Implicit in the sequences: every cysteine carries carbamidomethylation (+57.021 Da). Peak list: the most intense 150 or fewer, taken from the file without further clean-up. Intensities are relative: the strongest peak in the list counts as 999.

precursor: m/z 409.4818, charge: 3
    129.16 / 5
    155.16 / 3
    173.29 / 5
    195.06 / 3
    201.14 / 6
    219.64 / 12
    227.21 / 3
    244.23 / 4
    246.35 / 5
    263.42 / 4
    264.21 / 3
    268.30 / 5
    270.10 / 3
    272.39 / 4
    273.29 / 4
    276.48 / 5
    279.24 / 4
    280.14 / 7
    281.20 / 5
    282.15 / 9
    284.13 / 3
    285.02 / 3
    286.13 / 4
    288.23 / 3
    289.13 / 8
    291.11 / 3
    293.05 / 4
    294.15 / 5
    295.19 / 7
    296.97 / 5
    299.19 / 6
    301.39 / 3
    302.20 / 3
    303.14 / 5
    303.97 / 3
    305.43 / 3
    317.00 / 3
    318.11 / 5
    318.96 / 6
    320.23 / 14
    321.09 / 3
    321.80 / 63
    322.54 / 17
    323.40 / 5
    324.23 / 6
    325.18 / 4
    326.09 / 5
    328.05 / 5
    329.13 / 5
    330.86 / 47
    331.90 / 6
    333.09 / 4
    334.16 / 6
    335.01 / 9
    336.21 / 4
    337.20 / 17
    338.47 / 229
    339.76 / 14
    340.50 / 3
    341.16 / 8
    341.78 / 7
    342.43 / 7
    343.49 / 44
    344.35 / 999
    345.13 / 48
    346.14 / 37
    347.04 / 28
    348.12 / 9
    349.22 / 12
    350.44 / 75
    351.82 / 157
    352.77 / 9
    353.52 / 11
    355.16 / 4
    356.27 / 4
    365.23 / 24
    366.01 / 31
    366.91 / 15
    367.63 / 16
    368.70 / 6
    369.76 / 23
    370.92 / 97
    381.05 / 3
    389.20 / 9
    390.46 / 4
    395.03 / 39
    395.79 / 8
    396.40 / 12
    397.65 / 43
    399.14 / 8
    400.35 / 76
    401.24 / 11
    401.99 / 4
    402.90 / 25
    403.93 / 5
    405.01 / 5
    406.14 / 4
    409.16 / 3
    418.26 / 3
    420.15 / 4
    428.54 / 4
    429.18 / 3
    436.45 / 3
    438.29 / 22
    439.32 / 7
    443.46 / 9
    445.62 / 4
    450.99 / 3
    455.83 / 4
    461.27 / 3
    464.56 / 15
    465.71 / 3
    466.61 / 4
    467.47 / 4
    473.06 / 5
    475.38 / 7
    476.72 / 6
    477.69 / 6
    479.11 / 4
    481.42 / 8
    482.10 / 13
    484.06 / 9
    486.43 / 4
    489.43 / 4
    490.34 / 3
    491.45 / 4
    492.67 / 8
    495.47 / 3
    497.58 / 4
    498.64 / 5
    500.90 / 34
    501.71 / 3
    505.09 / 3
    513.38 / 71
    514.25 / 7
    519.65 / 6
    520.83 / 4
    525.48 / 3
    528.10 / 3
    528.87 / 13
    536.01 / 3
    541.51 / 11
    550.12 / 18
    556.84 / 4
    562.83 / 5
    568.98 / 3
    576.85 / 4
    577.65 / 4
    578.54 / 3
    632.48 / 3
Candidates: unidentified
Observed mass: 1225.424 Da

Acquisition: Sample origin: Mus musculus. The sample: strain: JAWS II; extract: TiO2 phosphopeptide enrichment. Spectrometer: LTQ Orbitrap Elite. Fragment masses are of low resolution, good to about 0.5 m/z.